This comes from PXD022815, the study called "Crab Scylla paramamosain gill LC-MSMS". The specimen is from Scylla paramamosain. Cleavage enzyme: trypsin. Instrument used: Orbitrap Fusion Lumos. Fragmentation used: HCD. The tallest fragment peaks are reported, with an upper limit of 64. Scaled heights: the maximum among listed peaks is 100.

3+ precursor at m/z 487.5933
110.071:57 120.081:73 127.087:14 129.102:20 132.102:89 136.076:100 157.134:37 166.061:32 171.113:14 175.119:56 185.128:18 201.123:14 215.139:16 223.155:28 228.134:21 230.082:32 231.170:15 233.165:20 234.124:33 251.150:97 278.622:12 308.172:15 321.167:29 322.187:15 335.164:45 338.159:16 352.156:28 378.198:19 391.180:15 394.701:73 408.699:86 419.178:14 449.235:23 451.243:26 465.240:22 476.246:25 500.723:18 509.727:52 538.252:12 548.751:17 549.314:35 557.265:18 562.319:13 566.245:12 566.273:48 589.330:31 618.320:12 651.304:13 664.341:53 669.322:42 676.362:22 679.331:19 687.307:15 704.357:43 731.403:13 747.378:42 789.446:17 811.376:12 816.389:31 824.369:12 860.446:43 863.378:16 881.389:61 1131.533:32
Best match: LHGHSHFISDVVL
Confidence in the match: 0.99
Modified residues: none; Molecular formula: C67H101N19O18; Mass error: +0.6 ppm; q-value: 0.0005; Protein's organism: Scylla paramamosain; Residues whose order the peaks leave open: L1-H2, H4-H6, S9-D10
Fragment matches: 110.071 H immonium; 120.081 F immonium; 132.102 y1; 223.155 a2; 231.170 y2; 251.150 b2; 308.172 b3; 335.164 b6++; 408.699 b7++; 419.178 HGHS internal; 465.240 b8++; 557.265 b10-H2O++; 566.273 b10++; 669.322 b6; 816.389 b7; 1131.533 b10